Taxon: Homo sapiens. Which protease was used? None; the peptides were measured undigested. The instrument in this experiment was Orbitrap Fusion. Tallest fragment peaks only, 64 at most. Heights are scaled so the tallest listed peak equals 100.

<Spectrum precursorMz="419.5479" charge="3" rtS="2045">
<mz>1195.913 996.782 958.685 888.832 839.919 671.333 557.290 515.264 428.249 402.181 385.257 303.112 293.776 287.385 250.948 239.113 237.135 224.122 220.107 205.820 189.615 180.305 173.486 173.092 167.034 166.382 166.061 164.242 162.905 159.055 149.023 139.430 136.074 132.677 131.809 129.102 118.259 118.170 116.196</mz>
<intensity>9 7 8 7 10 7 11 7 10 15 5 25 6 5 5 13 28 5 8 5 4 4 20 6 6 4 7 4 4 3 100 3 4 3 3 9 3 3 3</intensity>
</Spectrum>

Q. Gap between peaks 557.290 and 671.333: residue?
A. gap=114.043; residue=asparagine (N); residue mass=114.043

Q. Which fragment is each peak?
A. 303.11 -> y2; 402.18 -> y3; 239.11 -> y2-CH4SO; 557.29 -> b5; 428.25 -> b4; 671.33 -> b6; 515.26 -> y4

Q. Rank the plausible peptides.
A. KLDAENAIVHM[+15.9949] (confident)

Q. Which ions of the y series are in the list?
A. y2, y3 and y4.

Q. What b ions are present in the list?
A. b4, b5 and b6.